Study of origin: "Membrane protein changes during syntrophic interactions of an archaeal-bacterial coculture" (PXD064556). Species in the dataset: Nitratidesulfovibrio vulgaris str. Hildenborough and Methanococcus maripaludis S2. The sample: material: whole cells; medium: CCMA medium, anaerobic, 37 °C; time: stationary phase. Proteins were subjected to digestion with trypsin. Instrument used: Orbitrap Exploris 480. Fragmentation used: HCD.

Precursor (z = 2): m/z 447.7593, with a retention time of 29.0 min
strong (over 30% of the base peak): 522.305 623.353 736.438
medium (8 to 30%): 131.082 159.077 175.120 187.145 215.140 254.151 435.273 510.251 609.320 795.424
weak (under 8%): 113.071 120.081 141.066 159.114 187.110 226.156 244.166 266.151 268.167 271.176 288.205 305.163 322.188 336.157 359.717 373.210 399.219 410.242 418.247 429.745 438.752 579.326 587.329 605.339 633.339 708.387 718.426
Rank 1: GTLTSFLR
Match confidence: firm
Modifications: none
Molecular formula: C40H67N11O12
Calculated monoisotopic mass: 893.4971 Da
Precursor mass error: +7.8 ppm
Matched intensity: 79%
Bond coverage: 6 of 7
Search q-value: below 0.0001
Protein: Phenylalanine--tRNA ligase alpha subunit (pheS, Q728R9)
Precursor neutral mass: 893.504 Da
Order not fixed by the main ion series: G1-T2
Identified fragments: 120.081 (F immonium); 131.082 (a2); 141.066 (b2-H2O); 159.077 (b2); 175.120 (y1); 187.145 (int. TL-CO); 215.140 (int. TL); 244.166 (a3); 254.151 (b3-H2O); 271.176 (y2-NH3); 288.205 (y2); 336.157 (int. TSF); 359.717 (y6-H2O++); 373.210 (b4); 410.242 (y7-H2O++); 418.247 (y3-NH3); 435.273 (y3); 438.752 (precursor-H2O++); 522.305 (y4); 605.339 (y5-H2O); 623.353 (y5); 718.426 (y6-H2O); 736.438 (y6)
Probable co-eluting peptide: VSVVGMFR (2+), giving 187.110 (b2); 322.188 (y2); 510.251 (y4); 609.320 (y5); 708.387 (y6); 795.424 (y7)